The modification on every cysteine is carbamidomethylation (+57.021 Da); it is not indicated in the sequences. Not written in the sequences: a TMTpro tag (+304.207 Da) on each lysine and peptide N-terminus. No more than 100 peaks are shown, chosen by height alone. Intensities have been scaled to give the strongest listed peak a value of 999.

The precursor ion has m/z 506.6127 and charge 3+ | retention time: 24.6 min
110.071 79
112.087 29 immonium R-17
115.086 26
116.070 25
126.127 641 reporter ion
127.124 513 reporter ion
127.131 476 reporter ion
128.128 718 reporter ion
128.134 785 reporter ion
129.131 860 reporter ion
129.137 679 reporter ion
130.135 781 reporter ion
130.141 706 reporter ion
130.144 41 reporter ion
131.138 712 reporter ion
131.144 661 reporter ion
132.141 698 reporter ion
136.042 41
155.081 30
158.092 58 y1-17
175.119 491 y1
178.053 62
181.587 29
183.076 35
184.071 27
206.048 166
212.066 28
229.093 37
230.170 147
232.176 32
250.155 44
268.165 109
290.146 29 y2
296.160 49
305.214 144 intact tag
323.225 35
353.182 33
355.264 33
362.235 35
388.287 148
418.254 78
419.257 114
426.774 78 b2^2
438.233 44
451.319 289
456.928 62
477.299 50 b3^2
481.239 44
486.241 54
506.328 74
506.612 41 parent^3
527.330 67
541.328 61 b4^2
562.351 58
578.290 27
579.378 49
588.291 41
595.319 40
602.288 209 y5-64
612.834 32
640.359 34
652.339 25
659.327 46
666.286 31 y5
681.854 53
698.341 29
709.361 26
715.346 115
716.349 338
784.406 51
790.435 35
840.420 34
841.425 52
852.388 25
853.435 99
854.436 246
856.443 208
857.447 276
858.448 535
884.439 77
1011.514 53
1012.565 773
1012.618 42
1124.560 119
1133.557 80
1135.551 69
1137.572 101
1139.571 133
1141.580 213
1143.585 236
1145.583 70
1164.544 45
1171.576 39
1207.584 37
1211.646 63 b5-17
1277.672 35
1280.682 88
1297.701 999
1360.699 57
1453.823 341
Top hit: KDTQM[+15.9949]DR
Probability correct: 90%
Chemical formula: C50[13C]14H110N14[15N]4O21S; Intensity explained: 54%; Protein: Acetoacetyl-CoA synthetase (Aacs, Q9D2R0); Protein's organism: Mus musculus; Order taken from the database: K1-D2

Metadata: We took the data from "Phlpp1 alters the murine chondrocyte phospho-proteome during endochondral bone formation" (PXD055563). The sample material stems from Mus musculus. Sample conditions: material: chondrocytes; extract: total protein (unenriched); fraction: 03. The protein sample was treated with trypsin for digestion. Instrument: Orbitrap Fusion Lumos.